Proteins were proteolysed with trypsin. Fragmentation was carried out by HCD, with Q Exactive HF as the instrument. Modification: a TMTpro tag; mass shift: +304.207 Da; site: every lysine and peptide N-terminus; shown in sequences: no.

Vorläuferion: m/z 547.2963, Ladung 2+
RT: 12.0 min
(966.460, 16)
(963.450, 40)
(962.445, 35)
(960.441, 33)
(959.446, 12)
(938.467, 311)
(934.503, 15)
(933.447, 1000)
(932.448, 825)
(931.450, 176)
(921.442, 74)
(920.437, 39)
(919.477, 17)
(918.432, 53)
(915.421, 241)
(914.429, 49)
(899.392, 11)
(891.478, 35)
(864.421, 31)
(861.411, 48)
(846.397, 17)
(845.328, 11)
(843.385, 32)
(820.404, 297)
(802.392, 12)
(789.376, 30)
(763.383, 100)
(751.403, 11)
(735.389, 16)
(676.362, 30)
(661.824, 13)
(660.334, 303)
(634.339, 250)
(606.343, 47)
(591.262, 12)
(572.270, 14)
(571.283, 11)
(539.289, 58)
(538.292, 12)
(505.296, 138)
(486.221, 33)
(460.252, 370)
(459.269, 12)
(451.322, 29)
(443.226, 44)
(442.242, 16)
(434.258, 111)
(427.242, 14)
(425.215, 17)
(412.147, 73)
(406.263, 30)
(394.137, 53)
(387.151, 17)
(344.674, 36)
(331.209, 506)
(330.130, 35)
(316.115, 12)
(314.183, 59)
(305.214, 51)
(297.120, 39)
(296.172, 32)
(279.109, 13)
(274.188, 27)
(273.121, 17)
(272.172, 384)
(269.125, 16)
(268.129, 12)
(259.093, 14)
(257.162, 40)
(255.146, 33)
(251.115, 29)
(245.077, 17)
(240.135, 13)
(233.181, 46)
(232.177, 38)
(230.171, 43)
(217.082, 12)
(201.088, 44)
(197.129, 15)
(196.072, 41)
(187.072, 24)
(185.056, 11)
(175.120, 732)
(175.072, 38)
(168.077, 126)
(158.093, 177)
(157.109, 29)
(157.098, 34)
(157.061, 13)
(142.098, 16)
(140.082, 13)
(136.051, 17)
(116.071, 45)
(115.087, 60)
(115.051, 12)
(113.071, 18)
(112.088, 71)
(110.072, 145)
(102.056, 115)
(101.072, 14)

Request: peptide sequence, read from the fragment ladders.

The precursor, m/z 547.2963 with charge state 2+, has neutral mass 1092.578 Da.

y fragments, read from the C-terminus, starting with one water and one proton (19.018):
y1 175.120: +156.102 = R
y2 274.188: +99.068 = V
y3 331.209: +57.021 = G
y4 460.252: +129.043 = E
y6 660.334: +200.082 = possibly A + E (order not shown)
How far from the last y ion to MH+? 433.25 = E with the terminal +304.21

From the N-terminus, the b series, with one proton (1.007) as its origin:
b1 434.258: +433.251 = E with the terminal +304.21
b2 505.296: +71.038 = A
b3 634.339: +129.043 = E
b4 763.383: +129.044 = E
b5 820.404: +57.021 = G
b6 919.477: +99.073 = V
Gap between the last b ion and the whole peptide (MH+, less water): 156.10 = R

Peptide matched to the spectrum: EAEEGVR, computed mass 1092.574 Da.

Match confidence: confident, 99%
Annotated peaks:
175.120 → y1
274.188 → y2
331.209 → y3
460.252 → y4
660.334 → y6
434.258 → b1
505.296 → b2
634.339 → b3
763.383 → b4
820.404 → b5
919.477 → b6
157.109 → y1-H2O
158.093 → y1-NH3
257.162 → y2-NH3
314.183 → y3-NH3
442.242 → y4-H2O
443.226 → y4-NH3
571.283 → y5-H2O
572.270 → y5-NH3
802.392 → b5-H2O
406.263 → a1
606.343 → a3
735.389 → a4
891.478 → a6
538.292 → precursor-H2O^2
316.115 → internal EEG
330.130 → internal AEE
387.151 → internal AEEG
102.056 → Imm-E
112.088 → Imm-R-NH3
305.214 → whole tag